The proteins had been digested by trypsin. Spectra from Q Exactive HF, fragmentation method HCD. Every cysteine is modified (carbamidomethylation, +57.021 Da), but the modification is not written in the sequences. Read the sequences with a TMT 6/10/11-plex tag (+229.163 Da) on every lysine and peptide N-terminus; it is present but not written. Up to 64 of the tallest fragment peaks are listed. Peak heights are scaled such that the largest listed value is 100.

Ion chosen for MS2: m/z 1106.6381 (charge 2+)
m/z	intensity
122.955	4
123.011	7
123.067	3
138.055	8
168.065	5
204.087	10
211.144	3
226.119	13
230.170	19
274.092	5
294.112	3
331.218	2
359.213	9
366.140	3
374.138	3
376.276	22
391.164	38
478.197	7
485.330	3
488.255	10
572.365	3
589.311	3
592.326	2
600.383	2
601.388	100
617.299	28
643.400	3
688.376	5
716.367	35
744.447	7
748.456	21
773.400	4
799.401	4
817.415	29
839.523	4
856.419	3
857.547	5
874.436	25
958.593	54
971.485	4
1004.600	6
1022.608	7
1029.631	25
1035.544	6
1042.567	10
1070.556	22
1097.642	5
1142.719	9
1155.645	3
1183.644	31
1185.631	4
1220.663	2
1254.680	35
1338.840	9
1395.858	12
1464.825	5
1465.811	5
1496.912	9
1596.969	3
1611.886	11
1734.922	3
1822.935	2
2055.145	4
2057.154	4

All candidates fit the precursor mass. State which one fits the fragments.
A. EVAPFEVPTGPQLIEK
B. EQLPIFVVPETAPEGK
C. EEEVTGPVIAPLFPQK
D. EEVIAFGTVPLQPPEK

C = EEEVTGPVIAPLFPQK.

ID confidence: almost certain, 99%
Peak annotations: internal PL = 211.144; internal PQ = 226.119; cleaved tag = 230.170; a1+ = 331.218; b1+ = 359.213; y1+ = 376.276; b2+ = 488.255; y3+ = 601.388; b3+ = 617.299; a4+ = 688.376; b4+ = 716.367; y4+ = 748.456; b5-H2O+ = 799.401; b5+ = 817.415; b6-H2O+ = 856.419; b6+ = 874.436; y6+ = 958.593; b7+ = 971.485; y7+ = 1029.631; a8+ = 1042.567; b8+ = 1070.556; y8+ = 1142.719; a9+ = 1155.645; b9+ = 1183.644; b10+ = 1254.680; y10+ = 1338.840; y11+ = 1395.858; b12+ = 1464.825; y12+ = 1496.912; b13+ = 1611.886